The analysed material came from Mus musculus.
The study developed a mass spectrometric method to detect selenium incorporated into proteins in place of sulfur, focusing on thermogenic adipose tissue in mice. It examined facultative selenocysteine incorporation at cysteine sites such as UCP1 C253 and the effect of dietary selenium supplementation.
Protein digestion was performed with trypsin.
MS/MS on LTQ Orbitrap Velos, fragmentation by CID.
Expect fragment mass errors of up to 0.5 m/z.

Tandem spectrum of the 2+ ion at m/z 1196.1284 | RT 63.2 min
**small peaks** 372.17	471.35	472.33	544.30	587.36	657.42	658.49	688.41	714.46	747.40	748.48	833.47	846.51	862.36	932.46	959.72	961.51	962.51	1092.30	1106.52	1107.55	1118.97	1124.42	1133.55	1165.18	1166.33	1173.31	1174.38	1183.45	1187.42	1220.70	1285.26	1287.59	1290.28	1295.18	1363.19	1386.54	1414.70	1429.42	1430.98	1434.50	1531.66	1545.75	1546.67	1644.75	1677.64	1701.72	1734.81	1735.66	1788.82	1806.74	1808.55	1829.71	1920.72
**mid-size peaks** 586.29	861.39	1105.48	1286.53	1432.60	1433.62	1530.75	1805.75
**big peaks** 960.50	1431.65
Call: [TMT6plex]-AAVDAGFVPNDMQVGQT[Formyl]GK[TMT6plex]
Chance of being right: 90%
Lower-ranked matches: -
Molecular formula: C98[13C]8H169N25[15N]2O33S | Theoretical neutral mass: 2390.2306 Da | Precursor error: +4.9 ppm | Explained intensity: 80% | Backbone bonds with an ion: 13 of 18 | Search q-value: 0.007 | Protein's organism: Mus musculus | Neutral mass: 2390.242 Da | Order taken from the database: A1-A2, P9-N10, M12-Q13, T17-K19
Marked peaks:
ion	m/z
y5	747.40
y6	846.51
y8	1105.48
y9	1220.70
y11	1431.65
y12	1530.75
y14	1734.81
y15	1805.75
b2	372.17
b3	471.35
b4	586.29
b5	657.42
b6	714.46
b7	861.39
b8	960.50
b11	1286.53
b13	1545.75
b14	1644.75
b15	1701.72
b16	1829.71
y3-H2O	544.30
y11-NH3	1414.70
y15-NH3	1788.82
a7	833.47
a8	932.46
b4 iso1	587.36
b5 iso1	658.49
y5 iso1	748.48
b7 iso1	862.36
b8 iso1	961.51
y8 iso1	1106.52
b11 iso1	1287.59
y11 iso1	1432.60
y12 iso1	1531.66
b13 iso1	1546.67
y14 iso1	1735.66
y15 iso1	1806.74